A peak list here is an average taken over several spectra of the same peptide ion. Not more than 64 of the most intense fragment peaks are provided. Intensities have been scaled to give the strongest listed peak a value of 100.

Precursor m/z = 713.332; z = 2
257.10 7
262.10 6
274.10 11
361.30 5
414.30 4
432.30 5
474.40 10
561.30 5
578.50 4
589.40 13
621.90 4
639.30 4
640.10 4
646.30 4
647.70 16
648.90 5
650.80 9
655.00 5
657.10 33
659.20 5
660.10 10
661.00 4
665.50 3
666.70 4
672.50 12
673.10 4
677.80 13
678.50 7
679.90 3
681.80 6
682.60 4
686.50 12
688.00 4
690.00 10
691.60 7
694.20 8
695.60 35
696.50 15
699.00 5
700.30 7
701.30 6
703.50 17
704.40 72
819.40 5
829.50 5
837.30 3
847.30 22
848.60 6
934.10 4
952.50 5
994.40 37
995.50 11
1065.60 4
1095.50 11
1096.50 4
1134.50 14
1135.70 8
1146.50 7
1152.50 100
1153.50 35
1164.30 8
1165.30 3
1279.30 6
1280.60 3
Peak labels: {"1152.50": "y10", "704.40": "prec-H2O++", "994.40": "y8", "1153.50": "y10 isotope", "657.10": "y11++", "847.30": "y7", "1134.50": "y10-H2O", "589.40": "y5", "1095.50": "y9", "995.50": "y8 isotope", "274.10": "b2", "474.40": "y4", "1164.30": "b10", "1135.70": "y10-H2O isotope", "1146.50": "b10-H2O", "700.30": "y6-H2O", "262.10": "y2", "819.40": "b7-H2O", "561.30": "b5-H2O", "829.50": "y7-H2O", "432.30": "b4", "361.30": "y3", "952.50": "b8", "1065.60": "b9", "1096.50": "y9 isotope", "414.30": "b4-H2O", "1165.30": "b10 isotope", "837.30": "b7"}
Proposed peptides:
#1 LC(+57.02)GTFEEDLVDK (99%)
Modifications: carbamidomethylation on C2 | Chemical formula: C61H96N14O23S | Share of listed intensity explained: 62% | Backbone bonds with an ion: 9 of 11 | Source protein: Uncharacterized protein C1952.02 (SPAC1952.02, Q9UUK4)

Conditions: Sample source (organism): Schizosaccharomyces pombe. Method used for fragmentation: CID. Fragment masses are of low resolution, good to about 0.5 m/z.